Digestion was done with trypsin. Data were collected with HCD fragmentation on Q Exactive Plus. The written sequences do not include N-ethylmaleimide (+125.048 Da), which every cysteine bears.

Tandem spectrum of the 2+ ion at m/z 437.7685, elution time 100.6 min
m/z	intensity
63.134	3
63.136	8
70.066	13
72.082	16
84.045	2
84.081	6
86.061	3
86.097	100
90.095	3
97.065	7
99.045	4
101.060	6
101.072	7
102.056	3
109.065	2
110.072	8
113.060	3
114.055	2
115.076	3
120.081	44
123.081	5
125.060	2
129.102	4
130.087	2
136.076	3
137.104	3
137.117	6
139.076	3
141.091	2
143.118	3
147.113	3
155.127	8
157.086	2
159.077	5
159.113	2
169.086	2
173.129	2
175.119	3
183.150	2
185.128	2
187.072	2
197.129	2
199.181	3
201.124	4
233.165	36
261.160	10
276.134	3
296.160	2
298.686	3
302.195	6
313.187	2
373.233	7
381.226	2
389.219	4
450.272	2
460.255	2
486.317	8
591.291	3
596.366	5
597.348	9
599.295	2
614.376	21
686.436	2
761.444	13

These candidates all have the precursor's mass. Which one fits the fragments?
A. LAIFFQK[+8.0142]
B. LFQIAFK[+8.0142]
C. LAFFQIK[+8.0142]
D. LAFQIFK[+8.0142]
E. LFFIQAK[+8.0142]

Best fit: B
Matched b and y ions by option: 4 for A, 9 for B, 4 for C, 6 for D and 5 for E.

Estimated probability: 0.99
Peak identities:
y1+ 155.127
y2+ 302.195
y3+ 373.233
y4+ 486.317
y5+ 614.376
y6+ 761.444
y6++ 381.226
b2+ 261.160
b3+ 389.219
y1-H2O+ 137.117
y5-NH3+ 597.348
a2+ 233.165
int(IA) 185.128
int(FQ) 276.134
int(QIA) 313.187
int(FQIA) 460.255
imm. Q-NH3 84.045
imm. L/I 86.097
imm. Q 101.072
imm. F 120.081